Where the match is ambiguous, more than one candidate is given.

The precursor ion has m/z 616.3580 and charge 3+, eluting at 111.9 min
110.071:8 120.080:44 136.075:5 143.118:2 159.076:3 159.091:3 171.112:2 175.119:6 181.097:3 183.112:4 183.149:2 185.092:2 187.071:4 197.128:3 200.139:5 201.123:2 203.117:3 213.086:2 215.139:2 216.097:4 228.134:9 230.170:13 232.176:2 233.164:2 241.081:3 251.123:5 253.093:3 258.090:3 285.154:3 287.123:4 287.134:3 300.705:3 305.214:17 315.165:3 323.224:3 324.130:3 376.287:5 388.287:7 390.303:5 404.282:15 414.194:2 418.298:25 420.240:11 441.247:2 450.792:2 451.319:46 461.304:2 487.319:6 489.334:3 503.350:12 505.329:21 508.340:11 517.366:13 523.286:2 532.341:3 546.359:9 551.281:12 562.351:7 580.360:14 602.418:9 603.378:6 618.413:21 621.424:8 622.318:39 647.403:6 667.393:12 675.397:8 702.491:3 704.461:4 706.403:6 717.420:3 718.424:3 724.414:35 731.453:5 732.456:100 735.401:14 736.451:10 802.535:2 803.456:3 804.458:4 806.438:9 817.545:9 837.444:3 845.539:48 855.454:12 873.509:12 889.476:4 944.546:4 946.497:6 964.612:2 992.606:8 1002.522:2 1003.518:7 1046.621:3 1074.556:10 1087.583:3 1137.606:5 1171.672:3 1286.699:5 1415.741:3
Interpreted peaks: 451.319 [y1 +K(+304.21)] | 580.360 [y2 +E] | 667.393 [y3 +S] | 724.414 [y4 +G] | 855.454 [y5 +M] | 1002.522 [y6 +F] | 418.298 [b1 +(+304.21)-L] | 505.329 [b2 +S] | 618.413 [b3 +I] | 732.456 [b4 +N] | 845.539 [b5 +L] | 992.606 [b6 +F] | 562.351 [y2-18] | 706.403 [y4-18] | 837.444 [y5-18] | 487.319 [b2-18] | 390.303 [a1] | 704.461 [a4] | 817.545 [a5] | 964.612 [a6] | 183.112 [internal SI-18] | 200.139 [internal IN-28] | 201.123 [internal SI] | 228.134 [internal IN] | 315.165 [internal SIN] | 120.080 [imm(F)] | 305.214 [whole tag]
Rank 1: (+304.21)-LSINLFMGSEK(+304.21) (confident)
Modified residues: a TMTpro tag on the N-terminus and a TMTpro tag on K11
Theoretical neutral mass: 1846.0520 Da
Error: +0.1 ppm
Share of listed intensity explained: 53%
Cleavages seen: 10 of 10
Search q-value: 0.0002
Source protein: VPS35 endosomal protein-sorting factor-like (Vps35l, Q8BWQ6)
Protein positions: 134-144
Organism: Mus musculus
Residues whose order the peaks leave open: none

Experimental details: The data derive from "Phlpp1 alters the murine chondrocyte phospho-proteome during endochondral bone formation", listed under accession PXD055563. Sample species: Mus musculus. Recorded for this sample: material: chondrocytes; extract: total protein (unenriched); fraction: 11. Proteins were cut into peptides with trypsin. Acquisition was done on Orbitrap Fusion Lumos.